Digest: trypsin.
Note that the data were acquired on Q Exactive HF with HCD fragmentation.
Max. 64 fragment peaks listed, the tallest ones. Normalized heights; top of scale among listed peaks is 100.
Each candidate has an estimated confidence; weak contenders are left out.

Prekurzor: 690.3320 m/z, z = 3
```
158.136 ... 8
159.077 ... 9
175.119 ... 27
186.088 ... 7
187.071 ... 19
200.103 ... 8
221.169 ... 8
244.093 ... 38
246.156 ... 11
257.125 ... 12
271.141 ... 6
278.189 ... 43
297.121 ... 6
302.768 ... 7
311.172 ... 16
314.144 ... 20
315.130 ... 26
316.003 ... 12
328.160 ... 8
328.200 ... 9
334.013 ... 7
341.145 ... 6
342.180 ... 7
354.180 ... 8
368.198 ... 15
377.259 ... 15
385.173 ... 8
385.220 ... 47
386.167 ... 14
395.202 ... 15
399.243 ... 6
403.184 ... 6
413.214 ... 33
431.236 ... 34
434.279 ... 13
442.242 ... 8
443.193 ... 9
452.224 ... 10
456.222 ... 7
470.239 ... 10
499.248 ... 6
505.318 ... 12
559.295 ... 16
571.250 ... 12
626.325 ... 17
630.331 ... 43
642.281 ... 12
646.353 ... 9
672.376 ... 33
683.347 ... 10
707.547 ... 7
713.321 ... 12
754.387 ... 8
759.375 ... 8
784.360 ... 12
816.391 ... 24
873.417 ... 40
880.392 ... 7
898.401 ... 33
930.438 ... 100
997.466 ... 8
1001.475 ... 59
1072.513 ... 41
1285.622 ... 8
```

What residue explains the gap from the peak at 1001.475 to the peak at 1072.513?
The residue mass of alanine (A) is 71.037, which matches the gap of 71.038.

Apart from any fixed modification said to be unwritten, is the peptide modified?
None.

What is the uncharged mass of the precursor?
It comes to 2067.974 Da, via (m/z − 1.00728) × 3.

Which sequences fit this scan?
1. DAGAAGGAAAAGGVAAGGGEAQGQAR, probability 0.99

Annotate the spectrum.
175.12 (y1 +R) | 246.16 (y2 +A) | 431.24 (y4 +GQ) | 559.30 (y5 +Q) | 630.33 (y6 +A) | 759.38 (y7 +E) | 816.39 (y8 +G) | 873.42 (y9 +G) | 930.44 (y10 +G) | 1001.48 (y11 +A) | 1072.51 (y12 +A) | 1285.62 (y15 +GGV) | 187.07 (b2 +DA) | 244.09 (b3 +G) | 315.13 (b4 +A) | 386.17 (b5 +A) | 443.19 (b6 +G) | 571.25 (b8 +GA) | 642.28 (b9 +A) | 713.32 (b10 +A) | 784.36 (b11 +A) | 898.40 (b13 +GG) | 997.47 (b14 +V) | 297.12 (b4-H2O) | 880.39 (b13-H2O) | 159.08 (a2) | 186.09 (QG internal) | 200.10 (AQ internal) | 257.13 (AQG internal) | 271.14 (AGAA internal) | 314.14 (QGQ internal)

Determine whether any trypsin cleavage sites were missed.
No site was missed.

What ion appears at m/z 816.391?
The ion at m/z 816.391 is y8, corresponding to the last 8 residues (GEAQGQAR), charge 1+.

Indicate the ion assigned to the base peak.
Peak m/z 930.438 -> y10: the last 10 residues (GGGEAQGQAR), charge 1+.

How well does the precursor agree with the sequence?
The computed m/z is 690.3300; the error is therefore +2.9 ppm.